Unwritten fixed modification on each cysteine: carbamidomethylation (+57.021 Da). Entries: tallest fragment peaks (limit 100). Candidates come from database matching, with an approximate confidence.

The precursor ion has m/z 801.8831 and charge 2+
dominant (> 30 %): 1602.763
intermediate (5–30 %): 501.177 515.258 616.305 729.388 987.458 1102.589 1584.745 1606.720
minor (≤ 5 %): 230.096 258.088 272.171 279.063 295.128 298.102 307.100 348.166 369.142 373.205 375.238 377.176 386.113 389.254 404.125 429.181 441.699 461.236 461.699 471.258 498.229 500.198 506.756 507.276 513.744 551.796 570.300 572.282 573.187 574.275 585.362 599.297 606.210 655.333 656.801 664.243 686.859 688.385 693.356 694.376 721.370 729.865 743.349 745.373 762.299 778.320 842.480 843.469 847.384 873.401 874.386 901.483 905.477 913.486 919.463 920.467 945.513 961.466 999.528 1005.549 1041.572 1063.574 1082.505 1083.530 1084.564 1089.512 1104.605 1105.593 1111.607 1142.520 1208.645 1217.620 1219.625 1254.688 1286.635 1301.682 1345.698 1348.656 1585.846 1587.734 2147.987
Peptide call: PCQDPYILTPENR
Match confidence: 99%
Close rivals: -
Chemical formula: C69H107N19O23S
Theoretical neutral mass: 1601.7508 Da
Precursor mass error: +0.5 ppm
Cleavages seen: 8 of 12
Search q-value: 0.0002
Peptide ends: one end was not made by the enzyme
Stretches of unproven order: P1-C2, P10-R13
Annotation:
- 230.096: a2
- 258.088: b2
- 404.125: int. CQD
- 498.229: y4-17
- 501.177: b4
- 515.258: y4
- 551.796: y9^2
- 616.305: y5
- 729.388: y6
- 842.480: y7
- 874.386: b7
- 987.458: b8
- 1005.549: y8
- 1084.564: y9-18
- 1102.589: y9
- 1217.620: y10
- 1345.698: y11
- 1602.763: prec

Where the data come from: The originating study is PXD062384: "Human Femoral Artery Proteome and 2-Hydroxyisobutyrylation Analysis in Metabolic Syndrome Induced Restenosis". The sample comes from Homo sapiens. Digestion enzyme: trypsin. Tandem mass spectra were obtained on timsTOF Pro. Fragment peaks have been charge-reduced to 1+ wherever their charge could be determined.